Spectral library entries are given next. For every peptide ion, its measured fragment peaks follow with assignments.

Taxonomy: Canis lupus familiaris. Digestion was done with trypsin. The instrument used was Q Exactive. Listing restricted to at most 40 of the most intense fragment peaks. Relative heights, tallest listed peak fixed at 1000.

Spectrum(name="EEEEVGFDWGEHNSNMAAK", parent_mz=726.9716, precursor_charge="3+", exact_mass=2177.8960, mz=[1359.581, 1245.531, 1244.543, 1069.500, 1068.489, 1058.479, 922.457, 898.464, 872.401, 832.365, 831.871, 782.332, 754.338, 746.373, 735.344, 680.790, 680.289, 646.311, 622.773, 621.301, 529.739, 499.167, 370.123, 352.114, 320.121, 301.186, 289.186, 259.091, 254.149, 241.081, 231.096, 229.117, 218.149, 213.086, 205.097, 201.122, 195.075, 183.112, 177.101, 159.091], intensity=[143, 142, 202, 275, 241, 389, 136, 135, 341, 229, 178, 515, 128, 148, 357, 244, 209, 213, 527, 155, 219, 206, 434, 150, 166, 144, 180, 993, 132, 1000, 530, 137, 337, 361, 128, 287, 269, 167, 191, 333], assignment=["y12", "", "y11", "", "", "", "", "", "y8", "y15^2+i", "y15^2", "y14^2", "", "", "y7", "y12^2+i", "y12^2", "", "y11^2", "y6", "y10^2", "b4-18", "b3-18", "", "internal-GFD", "", "y3", "b2", "", "b2-18", "a2", "internal-EV", "y2", "", "internal-GF", "y2-17", "", "", "internal-GF-28", "W immonium"])
Match confidence: firm

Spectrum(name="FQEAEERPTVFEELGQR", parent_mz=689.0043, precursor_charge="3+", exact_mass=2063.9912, mz=[1235.543, 1175.608, 1109.553, 996.471, 959.473, 950.956, 943.449, 942.465, 941.950, 909.441, 895.438, 886.431, 878.433, 838.396, 830.916, 830.432, 795.395, 731.369, 730.878, 717.351, 715.337, 666.355, 634.309, 633.981, 604.270, 602.327, 495.764, 495.261, 473.282, 459.744, 360.199, 276.133, 259.107, 246.156, 242.081, 215.139, 201.123, 183.112, 175.119, 165.102], intensity=[64, 257, 63, 204, 141, 312, 152, 71, 66, 107, 1000, 239, 146, 136, 531, 92, 166, 268, 299, 120, 100, 151, 124, 63, 110, 146, 72, 58, 177, 67, 89, 260, 116, 90, 85, 93, 66, 61, 130, 311], assignment=["", "y10", "", "", "y16^2", "y16-17^2", "", "", "", "", "y15^2", "y15-18^2", "y7", "", "y14^2", "", "y13^2", "y6", "y12^2", "", "", "y11^2", "", "", "", "y5", "", "", "y4", "", "y3", "b2", "b2-17", "", "", "", "internal-TV", "internal-TV-18", "y1", ""])
Match confidence: firm